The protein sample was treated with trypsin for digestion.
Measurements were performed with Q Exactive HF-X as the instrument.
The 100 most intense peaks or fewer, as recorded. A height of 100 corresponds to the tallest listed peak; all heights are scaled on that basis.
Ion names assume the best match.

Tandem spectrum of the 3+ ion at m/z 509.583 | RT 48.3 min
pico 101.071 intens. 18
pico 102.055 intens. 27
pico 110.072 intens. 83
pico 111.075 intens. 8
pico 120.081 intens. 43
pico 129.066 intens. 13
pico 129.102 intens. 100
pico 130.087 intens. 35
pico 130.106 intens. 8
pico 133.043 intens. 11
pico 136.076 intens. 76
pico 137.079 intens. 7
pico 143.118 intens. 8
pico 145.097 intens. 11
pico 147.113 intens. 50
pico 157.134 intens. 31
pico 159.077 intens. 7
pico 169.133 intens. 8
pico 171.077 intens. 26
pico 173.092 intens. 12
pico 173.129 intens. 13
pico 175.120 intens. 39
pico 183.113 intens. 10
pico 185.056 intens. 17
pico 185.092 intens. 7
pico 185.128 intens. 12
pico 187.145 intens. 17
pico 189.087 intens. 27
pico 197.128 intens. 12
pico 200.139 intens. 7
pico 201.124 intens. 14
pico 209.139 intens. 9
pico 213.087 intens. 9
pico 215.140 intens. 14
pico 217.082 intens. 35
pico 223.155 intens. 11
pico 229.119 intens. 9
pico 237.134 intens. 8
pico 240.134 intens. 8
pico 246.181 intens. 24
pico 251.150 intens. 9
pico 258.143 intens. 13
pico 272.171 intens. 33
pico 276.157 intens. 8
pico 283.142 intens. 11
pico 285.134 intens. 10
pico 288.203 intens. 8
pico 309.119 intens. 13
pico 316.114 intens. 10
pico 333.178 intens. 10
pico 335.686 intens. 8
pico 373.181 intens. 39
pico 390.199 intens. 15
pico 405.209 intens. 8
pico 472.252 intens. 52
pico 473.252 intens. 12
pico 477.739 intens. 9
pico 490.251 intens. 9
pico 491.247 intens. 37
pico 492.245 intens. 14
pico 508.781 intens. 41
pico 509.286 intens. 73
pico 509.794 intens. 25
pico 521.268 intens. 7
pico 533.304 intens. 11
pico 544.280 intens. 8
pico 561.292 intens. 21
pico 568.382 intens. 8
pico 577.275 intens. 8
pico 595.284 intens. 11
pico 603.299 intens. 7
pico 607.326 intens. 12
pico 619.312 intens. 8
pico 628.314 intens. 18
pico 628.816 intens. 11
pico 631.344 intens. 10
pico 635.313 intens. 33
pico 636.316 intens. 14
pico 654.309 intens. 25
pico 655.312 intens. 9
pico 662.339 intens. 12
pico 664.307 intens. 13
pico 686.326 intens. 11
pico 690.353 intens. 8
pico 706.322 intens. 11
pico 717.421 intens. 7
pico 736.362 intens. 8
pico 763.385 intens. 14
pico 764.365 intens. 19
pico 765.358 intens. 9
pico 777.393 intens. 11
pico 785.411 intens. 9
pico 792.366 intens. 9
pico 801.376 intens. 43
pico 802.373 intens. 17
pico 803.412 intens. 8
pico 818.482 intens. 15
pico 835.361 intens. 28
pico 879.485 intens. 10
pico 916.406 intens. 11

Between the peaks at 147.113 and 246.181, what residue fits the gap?
The interval measures 99.068 and matches valine (V), residue mass 99.068.

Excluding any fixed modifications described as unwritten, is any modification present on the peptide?
Nope.

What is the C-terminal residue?
Residue: lysine (K).

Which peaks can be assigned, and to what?
147.113 y1 | 246.181 y2 | 490.251 y4 | 561.292 y5 | 662.339 y6 | 763.385 y7 | 373.181 b3 | 472.252 b4 | 635.313 b5 | 764.365 b6 | 129.102 y1-H2O | 130.087 y1-NH3 | 736.362 a6 | 316.114 int(AED) | 102.055 imm(E) | 136.076 imm(Y) | 130.106 y1-H2O isotope | 137.079 imm(Y) isotope | 473.252 b4 isotope | 636.316 b5 isotope

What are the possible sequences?
1. RTDVYETTAEDVK (prob. 99%)
Another precursor seems to contribute: TDFYTGGEK, charge 2, m/z 509.23; its peaks: 217.082 b2 | 276.157 y2 | 333.178 y3 | 390.199 y4 | 491.247 y5 | 654.309 y6 | 801.376 y7 | 916.406 y8